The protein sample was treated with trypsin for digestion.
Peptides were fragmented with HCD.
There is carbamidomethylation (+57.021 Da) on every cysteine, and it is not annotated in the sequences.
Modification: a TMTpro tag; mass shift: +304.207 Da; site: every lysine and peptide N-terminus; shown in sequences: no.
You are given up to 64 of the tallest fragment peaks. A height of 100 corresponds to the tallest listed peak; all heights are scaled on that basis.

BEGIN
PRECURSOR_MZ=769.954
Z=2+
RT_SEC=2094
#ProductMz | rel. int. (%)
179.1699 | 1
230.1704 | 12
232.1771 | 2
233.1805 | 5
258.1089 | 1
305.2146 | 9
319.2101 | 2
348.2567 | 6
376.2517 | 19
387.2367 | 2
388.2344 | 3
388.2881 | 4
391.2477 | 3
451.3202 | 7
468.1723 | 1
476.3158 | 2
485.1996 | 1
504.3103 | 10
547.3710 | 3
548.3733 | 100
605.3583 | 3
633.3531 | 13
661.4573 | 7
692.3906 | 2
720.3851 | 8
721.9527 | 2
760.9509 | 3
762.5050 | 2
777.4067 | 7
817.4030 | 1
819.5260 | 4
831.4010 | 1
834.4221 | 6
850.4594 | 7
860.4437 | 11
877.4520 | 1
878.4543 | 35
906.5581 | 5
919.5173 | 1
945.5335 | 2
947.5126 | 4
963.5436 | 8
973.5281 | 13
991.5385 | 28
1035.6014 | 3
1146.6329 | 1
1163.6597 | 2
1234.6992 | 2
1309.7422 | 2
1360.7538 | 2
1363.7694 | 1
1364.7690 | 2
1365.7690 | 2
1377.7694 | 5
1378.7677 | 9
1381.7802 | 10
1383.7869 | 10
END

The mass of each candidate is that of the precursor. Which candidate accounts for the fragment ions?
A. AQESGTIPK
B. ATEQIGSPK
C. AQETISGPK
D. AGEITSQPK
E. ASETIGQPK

Result: A, AQESGTIPK. Matches among the b and y ions: 15 for A, 5 for B, 9 for C, 5 for D and 5 for E.

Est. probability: 0.99
Peak assignments: {"int(QE)": 258.1089, "cleaved tag": 305.2146, "a1": 348.2567, "b1": 376.2517, "y1": 451.3202, "a2": 476.3158, "b2": 504.3103, "y2": 548.3733, "a3": 605.3583, "b3": 633.3531, "y3": 661.4573, "a4": 692.3906, "b4": 720.3851, "precursor-H2O^2": 760.9509, "y4": 762.5050, "b5": 777.4067, "y5": 819.5260, "a6": 850.4594, "b6-H2O": 860.4437, "b6": 878.4543, "y6": 906.5581, "a7": 963.5436, "b7-H2O": 973.5281, "b7": 991.5385, "y7": 1035.6014, "y8-NH3": 1146.6329, "y8": 1163.6597}